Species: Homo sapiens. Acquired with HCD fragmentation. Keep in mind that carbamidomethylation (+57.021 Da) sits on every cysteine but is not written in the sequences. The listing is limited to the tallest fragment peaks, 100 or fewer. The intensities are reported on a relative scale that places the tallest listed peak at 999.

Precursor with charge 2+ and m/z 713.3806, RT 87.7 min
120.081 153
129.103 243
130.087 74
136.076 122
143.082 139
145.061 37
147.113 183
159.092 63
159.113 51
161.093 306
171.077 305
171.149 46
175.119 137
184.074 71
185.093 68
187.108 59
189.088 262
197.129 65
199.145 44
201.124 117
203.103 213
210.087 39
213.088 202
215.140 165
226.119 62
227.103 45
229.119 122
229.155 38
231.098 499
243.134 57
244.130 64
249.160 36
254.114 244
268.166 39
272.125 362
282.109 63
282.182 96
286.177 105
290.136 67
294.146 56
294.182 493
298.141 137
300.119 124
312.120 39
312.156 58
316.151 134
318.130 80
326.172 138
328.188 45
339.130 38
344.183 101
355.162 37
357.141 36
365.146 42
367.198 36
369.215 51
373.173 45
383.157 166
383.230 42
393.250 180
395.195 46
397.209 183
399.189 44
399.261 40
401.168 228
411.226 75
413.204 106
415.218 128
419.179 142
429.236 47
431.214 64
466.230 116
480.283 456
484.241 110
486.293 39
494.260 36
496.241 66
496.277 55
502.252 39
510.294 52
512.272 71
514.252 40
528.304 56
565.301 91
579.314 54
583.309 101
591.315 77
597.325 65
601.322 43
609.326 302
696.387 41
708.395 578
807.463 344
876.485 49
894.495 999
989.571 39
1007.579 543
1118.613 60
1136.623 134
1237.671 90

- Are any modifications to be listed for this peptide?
  None to report.

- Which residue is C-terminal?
  Lysine [K].

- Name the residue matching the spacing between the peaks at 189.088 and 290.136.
  Gap: 101.048 | Match: threonine (T) | Residue mass: 101.048

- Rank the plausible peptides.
  - TSTELSVVESVFK (confidence 99%)

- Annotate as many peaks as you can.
  imm F at 120.081, y1-H2O at 129.103, y1-NH3 at 130.087, y1 at 147.113, int(SV-CO) at 159.113, a2 at 161.093, b2-H2O at 171.077, int(VV-CO) at 171.149, int(SV) at 187.108, b2 at 189.088, int(VV) at 199.145, int(LS) at 201.124, int(TE-CO) at 203.103, int(TE-H2O) at 213.088, int(EL-CO) at 215.140, int(VE) at 229.119, int(TE) at 231.098, int(EL) at 243.134, int(SVV-H2O) at 268.166, b3-H2O at 272.125, int(SVV) at 286.177, b3 at 290.136, y2 at 294.182, int(VES-H2O) at 298.141, int(STE-H2O) at 300.119, int(VES) at 316.151, int(STE) at 318.130, int(TEL-H2O) at 326.172, int(VVE) at 328.188, int(TEL) at 344.183, y3 at 393.250, int(LSVV) at 399.261, b4-H2O at 401.168, int(SVVE) at 415.218, b4 at 419.179, int(ELSV) at 429.236, int(STEL) at 431.214, y4 at 480.283, b5-H2O at 514.252, y5-H2O at 591.315, y5 at 609.326, y6 at 708.395, y7 at 807.463, y8-H2O at 876.485, y8 at 894.495, y9-H2O at 989.571, y9 at 1007.579, y10-H2O at 1118.613, y10 at 1136.623, y11 at 1237.671

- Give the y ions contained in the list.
  y1, y2, y3, y4, y5, y6, y7, y8, y9, y10 and y11.

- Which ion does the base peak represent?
  m/z 894.495 represents y8, namely the last 8 residues (SVVESVFK), charge 1+.